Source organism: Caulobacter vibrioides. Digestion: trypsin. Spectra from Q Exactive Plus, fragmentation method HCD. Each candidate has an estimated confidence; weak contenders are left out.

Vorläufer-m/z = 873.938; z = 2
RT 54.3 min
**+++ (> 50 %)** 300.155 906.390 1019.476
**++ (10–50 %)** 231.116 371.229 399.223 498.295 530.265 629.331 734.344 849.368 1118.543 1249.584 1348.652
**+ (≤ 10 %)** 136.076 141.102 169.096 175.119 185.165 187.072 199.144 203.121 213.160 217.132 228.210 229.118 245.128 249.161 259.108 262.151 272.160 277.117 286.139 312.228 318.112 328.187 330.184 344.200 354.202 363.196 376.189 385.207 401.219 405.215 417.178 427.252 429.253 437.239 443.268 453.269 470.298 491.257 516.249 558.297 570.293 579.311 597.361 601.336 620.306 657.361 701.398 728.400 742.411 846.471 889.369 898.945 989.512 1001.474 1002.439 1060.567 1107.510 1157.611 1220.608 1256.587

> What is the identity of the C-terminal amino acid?
R (arginine).

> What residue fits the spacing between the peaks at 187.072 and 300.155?
Observed 113.083, residue mass 113.084, matched to leucine or isoleucine (L/I).

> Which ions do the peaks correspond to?
175.119 is y1, 185.165 is IV-CO internal, 187.072 is b2, 199.144 is VV internal, 203.121 is VM-CO internal, 213.160 is IV internal, 229.118 is DI internal, 231.116 is VM internal, 262.151 is y2, 272.160 is a3, 286.139 is LGD internal, 300.155 is b3, 312.228 is IVV internal, 328.187 is DIV internal, 330.184 is VVM internal, 344.200 is MVL internal, 363.196 is y3, 371.229 is a4, 385.207 is VLGD internal, 399.223 is b4, 401.219 is MVLG internal, 427.252 is DIVV internal, 429.253 is VVMV internal, 443.268 is IVVM internal, 470.298 is a5, 491.257 is y4, 498.295 is b5, 601.336 is a6, 629.331 is b6, 728.400 is b7, 734.344 is y6, 849.368 is y7, 889.369 is y8-NH3, 906.390 is y8, 1002.439 is y9-NH3, 1019.476 is y9, 1118.543 is y10, 1249.584 is y11, 1348.652 is y12

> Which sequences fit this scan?
ADIVVMVLGDNEQTSR (confident)
Probable second peptide in the scan: LYQMAQKDELPFPAINVNDSVTK (3+), giving 405.215 is b3, 1060.567 is y10, 1107.510 is b9, 1157.611 is y11